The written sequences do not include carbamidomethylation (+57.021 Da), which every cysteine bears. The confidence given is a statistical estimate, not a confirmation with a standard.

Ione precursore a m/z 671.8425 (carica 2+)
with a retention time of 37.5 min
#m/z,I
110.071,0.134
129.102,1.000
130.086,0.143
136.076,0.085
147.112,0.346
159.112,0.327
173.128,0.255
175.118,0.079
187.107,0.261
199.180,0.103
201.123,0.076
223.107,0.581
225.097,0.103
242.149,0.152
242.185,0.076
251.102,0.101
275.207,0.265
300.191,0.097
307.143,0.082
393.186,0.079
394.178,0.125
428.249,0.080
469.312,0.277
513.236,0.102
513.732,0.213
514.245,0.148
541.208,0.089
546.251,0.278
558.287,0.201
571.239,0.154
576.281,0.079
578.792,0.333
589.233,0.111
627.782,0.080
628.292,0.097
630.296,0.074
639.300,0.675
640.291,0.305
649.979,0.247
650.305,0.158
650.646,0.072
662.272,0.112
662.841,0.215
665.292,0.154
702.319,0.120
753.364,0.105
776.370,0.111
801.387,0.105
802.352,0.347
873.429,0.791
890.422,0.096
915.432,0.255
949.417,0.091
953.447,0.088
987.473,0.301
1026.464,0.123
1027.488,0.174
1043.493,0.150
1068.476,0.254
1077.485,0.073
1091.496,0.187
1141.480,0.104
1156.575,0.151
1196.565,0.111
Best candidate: SVLQLHCDDKK
Estimated confidence: confident, 99%
Mods: only the fixed ones
Calculated monoisotopic mass: 1341.6711 Da
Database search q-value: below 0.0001
Stretches of unproven order: S1-V2, C7-D8
Fragment assignments: 110.07: imm. H | 129.10: y1-H2O+ | 130.09: y1-NH3+ | 147.11: y1+ | 159.11: a2+ | 187.11: b2+ | 275.21: y2+ | 300.19: b3+ | 428.25: b4+ | 513.73: y8-NH3++ | 578.79: y9++ | 662.84: parent-H2O++ | 665.29: y5+ | 802.35: y6+ | 915.43: y7+ | 953.45: b8+ | 1026.46: y8-NH3+ | 1043.49: y8+ | 1068.48: b9+ | 1156.58: y9+ | 1196.57: b10+
Likely also present: SYGGSHIVM(+15.99)SCK [z=2] - 251.10: b2+ | 307.14: y2+ | 394.18: y3+ | 541.21: y4+ | 589.23: b6+ | 702.32: b7+ | 753.36: y6+ | 801.39: b8+ | 890.42: y7+ | 1091.50: y10+

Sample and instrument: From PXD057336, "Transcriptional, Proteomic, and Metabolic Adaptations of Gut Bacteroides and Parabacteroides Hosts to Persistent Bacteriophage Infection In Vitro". For digestion, trypsin was used. Peptides were fragmented with HCD and the spectra were recorded on Orbitrap Exploris 480.